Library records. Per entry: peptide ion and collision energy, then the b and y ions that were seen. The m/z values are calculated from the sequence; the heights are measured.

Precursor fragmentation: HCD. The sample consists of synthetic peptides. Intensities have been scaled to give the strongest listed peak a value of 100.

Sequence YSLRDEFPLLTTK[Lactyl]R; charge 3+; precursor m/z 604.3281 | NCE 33
175.1190,"19" = y1
251.1026,"2" = b2
375.2350,"7" = y2
382.6823,"2" = b6^2
450.7793,"10" = y7^2
456.2165,"3" = b7^2
476.2827,"27" = y3
504.7429,"15" = b8^2
520.2878,"2" = b4
561.2849,"2" = b9^2
577.3304,"100" = y4
635.3148,"5" = b5
690.4145,"98" = y5
764.3574,"49" = b6
780.9409,"2" = y12^2
803.4985,"33" = y6
824.4568,"7" = y13^2
900.5513,"26" = y7
911.4258,"93" = b7
1121.5626,"35" = b9
1234.6466,"2" = b10

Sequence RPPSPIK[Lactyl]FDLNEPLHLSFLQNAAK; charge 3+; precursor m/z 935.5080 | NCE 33
147.1128,"45" = y1
218.1499,"40" = y2
254.1611,"9" = b2
289.1870,"22" = y3
403.2299,"30" = y4
424.7531,"19" = b7^2
438.2459,"14" = b4
498.2873,"11" = b8^2
531.2885,"13" = y5
555.8007,"31" = b9^2
564.8116,"41" = y10^2
612.3428,"12" = b10^2
621.3537,"5" = y11^2
644.3726,"14" = y6
648.3828,"33" = b6
669.3643,"14" = b11^2
669.8801,"31" = y12^2
733.8856,"31" = b12^2
734.4014,"31" = y13^2
782.4119,"7" = b13^2
791.4229,"21" = y14^2
791.4410,"21" = y7
847.9648,"12" = y15^2
848.4988,"38" = b7
878.4730,"80" = y8
905.4783,"4" = y16^2
907.4834,"46" = b15^2
964.0255,"27" = b16^2
991.5571,"65" = y9
995.5673,"20" = b8
1007.5414,"30" = b17^2
1081.0757,"19" = b18^2
1110.5942,"100" = b9
1128.6160,"42" = y10
1137.6177,"30" = b19^2
1201.6470,"21" = b20^2
1223.6783,"32" = b10
1241.7001,"22" = y11
1258.6685,"16" = b21^2
1294.1870,"16" = b22^2
1324.7078,"6" = y23^2
1337.7212,"27" = b11
1338.7528,"59" = y12
1466.7638,"80" = b12
1581.8384,"7" = y14
1676.9006,"48" = b14

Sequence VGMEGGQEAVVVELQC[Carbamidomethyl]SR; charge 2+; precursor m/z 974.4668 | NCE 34
157.0972,"3" = b2
175.1190,"23" = y1
262.1510,"5" = y2
288.1376,"7" = b3
417.1802,"6" = b4
422.1816,"14" = y3
550.2402,"16" = y4
659.2817,"5" = b7
663.3243,"30" = y5
788.3243,"5" = b8
792.3669,"49" = y6
859.3615,"14" = b9
891.4353,"66" = y7
990.5037,"100" = y8
1057.4983,"4" = b11
1089.5721,"55" = y9
1160.6093,"52" = y10
1289.6519,"50" = y11
1417.7104,"11" = y12
1474.7318,"15" = y13
1531.7533,"36" = y14

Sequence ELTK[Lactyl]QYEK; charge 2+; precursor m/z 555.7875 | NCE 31
147.1128,"94" = y1
243.1339,"19" = b2
276.1554,"39" = y2
344.1816,"4" = b3
384.2003,"7" = y5^2
434.7242,"44" = y6^2
439.2187,"53" = y3
491.2662,"10" = y7^2
544.2977,"4" = b4
567.2773,"62" = y4
767.3934,"57" = y5
835.4196,"2" = b6
868.4411,"100" = y6
981.5251,"3" = y7